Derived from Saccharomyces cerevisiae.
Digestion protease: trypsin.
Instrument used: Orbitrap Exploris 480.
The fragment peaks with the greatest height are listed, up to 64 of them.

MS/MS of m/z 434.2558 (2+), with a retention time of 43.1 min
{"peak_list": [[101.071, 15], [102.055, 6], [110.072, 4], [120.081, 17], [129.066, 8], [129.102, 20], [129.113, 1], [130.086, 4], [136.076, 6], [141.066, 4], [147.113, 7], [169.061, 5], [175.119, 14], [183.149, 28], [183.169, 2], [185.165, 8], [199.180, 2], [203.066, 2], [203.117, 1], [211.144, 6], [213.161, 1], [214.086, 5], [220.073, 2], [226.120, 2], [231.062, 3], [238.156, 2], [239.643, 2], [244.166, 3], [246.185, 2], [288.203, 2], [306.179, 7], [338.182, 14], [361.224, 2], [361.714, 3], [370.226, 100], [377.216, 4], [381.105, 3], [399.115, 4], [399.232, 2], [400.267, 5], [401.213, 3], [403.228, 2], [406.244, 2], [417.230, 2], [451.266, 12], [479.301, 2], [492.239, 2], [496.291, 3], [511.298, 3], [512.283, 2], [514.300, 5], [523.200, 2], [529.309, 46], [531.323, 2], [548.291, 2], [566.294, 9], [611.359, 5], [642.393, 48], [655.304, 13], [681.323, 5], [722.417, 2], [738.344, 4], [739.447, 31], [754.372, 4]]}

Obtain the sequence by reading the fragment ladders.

Taking the precursor at m/z 434.2558 with its charge of 2+, we get a neutral mass of 866.497 Da.

y series read C-terminus first; origin at water plus a proton (19.018):
y1 147.113: +128.095 = K
y2 244.166: +97.053 = P
y3 400.267: +156.101 = R
y4 529.309: +129.042 = E
y5 642.393: +113.084 = L/I
y6 739.447: +97.054 = P
Delta (MH+ - last y): 128.06 = possibly Q, or A + G (order not shown)

Reading from the N-terminal end, the b series starts at a proton (1.007):
b ion 129.066: +128.059 = possibly Q, or A + G (order not shown)
b ion 226.120: +97.054 = P

Sequence with mass gaps: <128.059>PLERPK. Read L as L or I.

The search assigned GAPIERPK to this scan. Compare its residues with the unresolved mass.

The gap of 128.059 is GA, calculated 128.059.
The peptide's calculated mass is 866.497 Da.

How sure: confident
Annotated peaks:
mz,ion
101.071,a2
102.055,immonium E
129.066,b2
129.102,y1-H2O
129.113,immonium R
130.086,y1-NH3
147.113,y1
183.149,internal PI-CO
211.144,internal PI
226.120,b3
244.166,y2
361.224,y6-H2O 2+
361.714,y6-NH3 2+
370.226,y6 2+
399.232,internal IER
400.267,y3
496.291,internal PIER
511.298,y4-H2O
512.283,y4-NH3
529.309,y4
642.393,y5
722.417,y6-NH3
739.447,y6